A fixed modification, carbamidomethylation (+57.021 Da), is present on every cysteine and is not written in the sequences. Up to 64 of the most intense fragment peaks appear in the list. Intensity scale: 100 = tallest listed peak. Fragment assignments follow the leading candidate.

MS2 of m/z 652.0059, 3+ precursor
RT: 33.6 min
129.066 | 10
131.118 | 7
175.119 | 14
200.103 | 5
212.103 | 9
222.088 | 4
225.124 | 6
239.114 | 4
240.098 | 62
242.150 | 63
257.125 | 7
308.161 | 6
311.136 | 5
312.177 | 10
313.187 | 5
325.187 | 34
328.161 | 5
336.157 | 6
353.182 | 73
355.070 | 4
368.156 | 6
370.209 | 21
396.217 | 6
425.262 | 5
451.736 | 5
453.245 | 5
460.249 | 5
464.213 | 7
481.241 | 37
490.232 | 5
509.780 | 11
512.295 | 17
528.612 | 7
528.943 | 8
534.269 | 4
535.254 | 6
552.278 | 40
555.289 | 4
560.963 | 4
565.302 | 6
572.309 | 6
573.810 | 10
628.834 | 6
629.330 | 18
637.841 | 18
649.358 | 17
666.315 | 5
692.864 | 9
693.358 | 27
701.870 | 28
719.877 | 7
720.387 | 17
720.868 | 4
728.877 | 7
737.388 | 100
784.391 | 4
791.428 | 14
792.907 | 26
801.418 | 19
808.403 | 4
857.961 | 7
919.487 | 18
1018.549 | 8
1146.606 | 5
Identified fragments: 175.119 [y1], 200.103 [internal QA], 212.103 [a2], 222.088 [b2-H2O], 240.098 [b2], 242.150 [internal QL], 257.125 [internal QQ], 312.177 [y2], 313.187 [internal LQA], 325.187 [a3], 328.161 [internal QAQ], 336.157 [b3-NH3], 353.182 [b3], 370.209 [internal QLQ], 396.217 [y7++], 425.262 [y3], 451.736 [y8-NH3++], 453.245 [a4], 460.249 [y8++], 464.213 [b4-NH3], 481.241 [b4], 509.780 [y9++], 512.295 [y4], 534.269 [b5-H2O], 535.254 [b5-NH3], 552.278 [b5], 565.302 [y10-NH3++], 572.309 [y15+++], 573.810 [y10++], 628.834 [y11-H2O++], 629.330 [y11-NH3++], 637.841 [y11++], 649.358 [y5], 692.864 [y12-H2O++], 693.358 [y12-NH3++], 701.870 [y12++], 720.387 [y6], 728.877 [y13-NH3++], 737.388 [y13++], 791.428 [y7], 792.907 [y14-NH3++], 801.418 [y14++], 808.403 [b7], 857.961 [y15++], 919.487 [y8], 1018.549 [y9], 1146.606 [y10]
Peptide: [Gln->pyro-Glu]-QQLQAQQQVQAAHSLHR [very strong, 99%]
Mods: cyclisation to pyroglutamate on the N-terminus
Formula: C82H132N30O26
Theoretical neutral mass: 1952.9929 Da
Taxon: Homo sapiens
Measured neutral mass: 1952.996 Da
Residues whose order the peaks leave open: Q1-Q2

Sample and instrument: The origin of the sample is Homo sapiens. Protein digestion was performed with trypsin. Peptides were fragmented with HCD.